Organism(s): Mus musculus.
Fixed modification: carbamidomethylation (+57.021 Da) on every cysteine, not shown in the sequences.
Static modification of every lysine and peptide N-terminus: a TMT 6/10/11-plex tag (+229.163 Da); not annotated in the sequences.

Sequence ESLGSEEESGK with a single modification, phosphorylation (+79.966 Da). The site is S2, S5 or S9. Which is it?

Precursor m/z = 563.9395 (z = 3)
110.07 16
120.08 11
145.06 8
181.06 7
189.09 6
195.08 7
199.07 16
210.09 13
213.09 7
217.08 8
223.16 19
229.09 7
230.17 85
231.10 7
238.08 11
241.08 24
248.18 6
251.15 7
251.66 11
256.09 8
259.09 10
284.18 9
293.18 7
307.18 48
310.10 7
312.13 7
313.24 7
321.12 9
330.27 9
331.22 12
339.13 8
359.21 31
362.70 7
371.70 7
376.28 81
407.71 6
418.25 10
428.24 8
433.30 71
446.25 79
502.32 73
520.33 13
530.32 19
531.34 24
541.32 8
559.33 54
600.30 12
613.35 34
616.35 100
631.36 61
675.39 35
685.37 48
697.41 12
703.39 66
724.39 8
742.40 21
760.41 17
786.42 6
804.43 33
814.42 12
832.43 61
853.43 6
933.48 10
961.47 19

With the modification on S9 there is a fit to b5 at 703.39, b6 at 832.43 and b7 at 961.47; with it on S5 there is not. The signal assigned to b2 at 446.25, b4 at 616.35 and b5 at 703.39 is compatible with S9 and not with S2. The modification is placed on S9, which gives ESLGSEEES(ph)GK.

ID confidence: high
Ion assignments: 145.06 (internal GS); 189.09 (internal SE-28); 199.07 (internal SE-18); 217.08 (internal SE); 230.17 (intact tag); 231.10 (internal EE-28); 241.08 (internal EE-18); 251.66 (y3-98(2+)); 259.09 (internal EE); 331.22 (a1); 359.21 (b1); 376.28 (y1); 418.25 (a2); 428.24 (b2-18); 433.30 (y2); 446.25 (b2); 502.32 (y3-98); 531.34 (a3); 541.32 (b3-18); 559.33 (b3); 600.30 (y3); 616.35 (b4); 631.36 (y4-98); 675.39 (a5); 685.37 (b5-18); 703.39 (b5); 760.41 (y5-98); 804.43 (a6); 814.42 (b6-18); 832.43 (b6); 933.48 (a7); 961.47 (b7)